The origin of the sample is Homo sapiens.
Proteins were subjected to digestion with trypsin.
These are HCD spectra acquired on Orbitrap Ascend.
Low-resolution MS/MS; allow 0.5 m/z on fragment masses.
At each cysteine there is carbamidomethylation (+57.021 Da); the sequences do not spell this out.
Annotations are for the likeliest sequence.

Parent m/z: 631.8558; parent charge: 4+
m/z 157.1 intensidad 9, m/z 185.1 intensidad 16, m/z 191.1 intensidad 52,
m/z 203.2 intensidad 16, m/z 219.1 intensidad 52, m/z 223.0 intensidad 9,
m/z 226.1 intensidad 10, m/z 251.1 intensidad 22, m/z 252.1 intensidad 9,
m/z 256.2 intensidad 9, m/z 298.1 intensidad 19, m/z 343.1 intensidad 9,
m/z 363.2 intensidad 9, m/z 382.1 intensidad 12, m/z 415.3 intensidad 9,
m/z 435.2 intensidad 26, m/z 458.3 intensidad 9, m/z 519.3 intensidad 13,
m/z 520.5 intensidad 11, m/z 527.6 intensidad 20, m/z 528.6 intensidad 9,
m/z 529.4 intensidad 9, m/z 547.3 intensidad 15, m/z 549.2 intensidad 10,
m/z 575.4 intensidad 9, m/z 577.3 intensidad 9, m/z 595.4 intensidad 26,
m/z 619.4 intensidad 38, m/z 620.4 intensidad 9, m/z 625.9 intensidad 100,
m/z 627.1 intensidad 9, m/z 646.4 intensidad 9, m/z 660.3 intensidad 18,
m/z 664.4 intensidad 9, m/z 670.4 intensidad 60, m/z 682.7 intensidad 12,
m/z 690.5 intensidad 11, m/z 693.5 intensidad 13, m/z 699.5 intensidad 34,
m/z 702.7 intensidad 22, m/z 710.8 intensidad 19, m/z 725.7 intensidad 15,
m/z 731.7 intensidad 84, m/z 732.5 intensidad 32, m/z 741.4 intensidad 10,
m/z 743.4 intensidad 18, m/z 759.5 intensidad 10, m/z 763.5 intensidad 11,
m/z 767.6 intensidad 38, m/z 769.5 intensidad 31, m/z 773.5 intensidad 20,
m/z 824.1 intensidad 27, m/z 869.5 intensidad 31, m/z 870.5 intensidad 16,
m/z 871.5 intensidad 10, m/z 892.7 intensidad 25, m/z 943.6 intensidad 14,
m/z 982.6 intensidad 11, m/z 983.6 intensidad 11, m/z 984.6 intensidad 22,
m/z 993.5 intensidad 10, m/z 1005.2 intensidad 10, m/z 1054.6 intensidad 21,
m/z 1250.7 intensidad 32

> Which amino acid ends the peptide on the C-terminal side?
Arginine, R.

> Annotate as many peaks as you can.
{"185.1": "y1 +R(+10.01)", "256.2": "y2 +A", "343.1": "y3 +S", "619.4": "y5 +YL", "732.5": "y6 +I", "869.5": "y7 +H", "1054.6": "y9 +GQ", "1250.7": "y11 +PV", "625.9": "y11++", "682.7": "y12++ +L", "710.8": "y13++ +G", "767.6": "y14++ +L", "824.1": "y15++ +I", "892.7": "y16++ +H", "1005.2": "y18++ +PQ", "670.4": "y18+++", "699.5": "y19+++ +S", "731.7": "y20+++ +P", "769.5": "y21+++ +L", "219.1": "b2 +FA", "741.4": "b7", "595.4": "b6-H2O", "191.1": "a2", "620.4": "y5 isotope", "870.5": "y7 isotope"}

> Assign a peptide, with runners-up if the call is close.
#1 FALPSPQHILGLPVGQHIYLSAR(+10.01) (99%)

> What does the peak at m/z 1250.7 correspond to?
m/z 1250.7 is assigned as y11, that is, the last 11 residues (PVGQHIYLSAR), charge 1+.